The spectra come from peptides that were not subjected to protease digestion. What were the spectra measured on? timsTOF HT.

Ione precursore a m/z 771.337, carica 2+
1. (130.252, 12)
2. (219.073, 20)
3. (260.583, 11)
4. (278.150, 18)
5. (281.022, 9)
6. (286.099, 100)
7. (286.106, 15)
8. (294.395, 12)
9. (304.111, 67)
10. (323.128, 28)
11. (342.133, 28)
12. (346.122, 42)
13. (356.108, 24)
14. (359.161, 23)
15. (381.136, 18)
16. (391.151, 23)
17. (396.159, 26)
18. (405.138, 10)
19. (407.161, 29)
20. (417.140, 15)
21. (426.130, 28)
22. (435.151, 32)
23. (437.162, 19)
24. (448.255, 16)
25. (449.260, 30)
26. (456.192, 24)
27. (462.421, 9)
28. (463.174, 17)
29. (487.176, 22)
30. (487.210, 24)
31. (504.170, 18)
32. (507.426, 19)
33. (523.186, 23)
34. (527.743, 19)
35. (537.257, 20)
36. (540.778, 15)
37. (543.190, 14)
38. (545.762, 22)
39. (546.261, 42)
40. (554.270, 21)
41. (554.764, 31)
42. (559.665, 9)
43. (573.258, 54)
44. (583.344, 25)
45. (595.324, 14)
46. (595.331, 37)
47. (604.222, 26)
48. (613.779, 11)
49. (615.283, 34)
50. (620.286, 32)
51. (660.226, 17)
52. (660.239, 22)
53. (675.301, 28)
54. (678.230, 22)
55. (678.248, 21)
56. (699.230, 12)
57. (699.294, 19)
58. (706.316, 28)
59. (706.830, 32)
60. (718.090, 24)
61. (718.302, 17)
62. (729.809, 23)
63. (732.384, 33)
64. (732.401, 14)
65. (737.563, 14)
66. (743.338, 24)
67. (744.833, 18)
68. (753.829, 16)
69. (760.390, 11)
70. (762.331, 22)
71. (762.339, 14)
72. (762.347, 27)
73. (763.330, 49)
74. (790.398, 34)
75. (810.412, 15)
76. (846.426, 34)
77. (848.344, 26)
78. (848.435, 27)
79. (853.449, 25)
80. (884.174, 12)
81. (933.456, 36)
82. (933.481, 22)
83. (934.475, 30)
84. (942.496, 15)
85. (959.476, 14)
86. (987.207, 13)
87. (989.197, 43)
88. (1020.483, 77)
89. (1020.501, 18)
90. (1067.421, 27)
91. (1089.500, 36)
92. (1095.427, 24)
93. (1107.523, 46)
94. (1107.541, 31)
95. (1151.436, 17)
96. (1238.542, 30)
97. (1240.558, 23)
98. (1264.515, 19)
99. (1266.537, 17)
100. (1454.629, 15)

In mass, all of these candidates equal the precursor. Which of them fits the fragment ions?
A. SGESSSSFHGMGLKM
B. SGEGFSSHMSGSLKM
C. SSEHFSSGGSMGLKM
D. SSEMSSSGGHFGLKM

Answer: D

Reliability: 99%
Peak annotations: 304.111 = b(3), 1107.523 = y(11), 595.331 = y(5), 933.456 = y(9), 1089.500 = y(11)-H2O, 846.426 = y(8), 732.384 = y(6), 435.151 = b(4), 1238.542 = y(12), 675.301 = y(13)-H2O^2, 545.762 = y(11)-NH3^2, 762.331 = parent-H2O^2, 678.248 = b(7)-H2O, 554.270 = y(11)^2, 1264.515 = b(13), 504.170 = b(5)-H2O, 278.150 = y(2), 1020.501 = y(10), 1151.436 = b(12), 448.255 = y(4), 286.106 = b(3)-H2O, 417.140 = b(4)-H2O, 1454.629 = y(14)